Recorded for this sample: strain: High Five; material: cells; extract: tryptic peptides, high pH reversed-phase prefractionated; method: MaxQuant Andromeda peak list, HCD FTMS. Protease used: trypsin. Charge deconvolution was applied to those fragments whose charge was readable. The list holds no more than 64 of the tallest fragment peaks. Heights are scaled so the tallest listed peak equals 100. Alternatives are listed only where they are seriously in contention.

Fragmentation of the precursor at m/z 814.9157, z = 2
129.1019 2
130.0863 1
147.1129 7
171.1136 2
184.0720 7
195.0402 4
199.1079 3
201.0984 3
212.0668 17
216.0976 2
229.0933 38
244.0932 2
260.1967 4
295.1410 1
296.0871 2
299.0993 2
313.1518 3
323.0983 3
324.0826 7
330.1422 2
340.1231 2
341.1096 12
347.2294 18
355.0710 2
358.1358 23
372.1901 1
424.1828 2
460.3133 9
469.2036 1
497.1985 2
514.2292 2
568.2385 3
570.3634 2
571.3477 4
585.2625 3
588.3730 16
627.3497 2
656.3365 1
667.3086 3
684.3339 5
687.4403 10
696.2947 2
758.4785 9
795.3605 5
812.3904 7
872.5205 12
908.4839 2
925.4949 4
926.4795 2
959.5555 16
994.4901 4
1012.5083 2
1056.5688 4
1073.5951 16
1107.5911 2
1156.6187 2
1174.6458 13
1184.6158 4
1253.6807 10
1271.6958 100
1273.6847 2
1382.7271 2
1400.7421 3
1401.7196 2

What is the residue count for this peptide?
Residues: 15.

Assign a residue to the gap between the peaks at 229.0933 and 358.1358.
The difference is 129.0425, which corresponds to glutamate (E), residue mass 129.0426.

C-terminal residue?
Lysine [K].

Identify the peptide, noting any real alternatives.
1. NNEPTNSNAVQISIK, 99%

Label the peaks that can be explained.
{"129.1019": "y1-H2O", "130.0863": "y1-NH3", "147.1129": "y1", "171.1136": "internal AV", "199.1079": "internal PT", "201.0984": "a2", "212.0668": "b2-NH3", "216.0976": "internal TN", "229.0933": "b2", "244.0932": "internal NE", "260.1967": "y2", "295.1410": "internal PTN-H2O", "313.1518": "internal PTN", "330.1422": "a3", "340.1231": "b3-H2O", "341.1096": "b3-NH3", "347.2294": "y3", "358.1358": "b3", "372.1901": "internal SNAV", "460.3133": "y4", "514.2292": "internal PTNSN", "570.3634": "y5-H2O", "571.3477": "y5-NH3", "585.2625": "internal PTNSNA", "588.3730": "y5", "627.3497": "y12-H2O^2", "687.4403": "y6", "758.4785": "y7", "872.5205": "y8", "959.5555": "y9", "1056.5688": "y10-NH3", "1073.5951": "y10", "1174.6458": "y11", "1253.6807": "y12-H2O", "1271.6958": "y12", "1382.7271": "y13-H2O", "1400.7421": "y13"}

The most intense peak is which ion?
Peak at m/z 1271.6958, assigned y12: the last 12 residues (PTNSNAVQISIK), charge 1+.

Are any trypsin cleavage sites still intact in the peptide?
None were missed.

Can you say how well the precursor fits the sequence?
The expected m/z is 814.9156, making the error +0.2 ppm.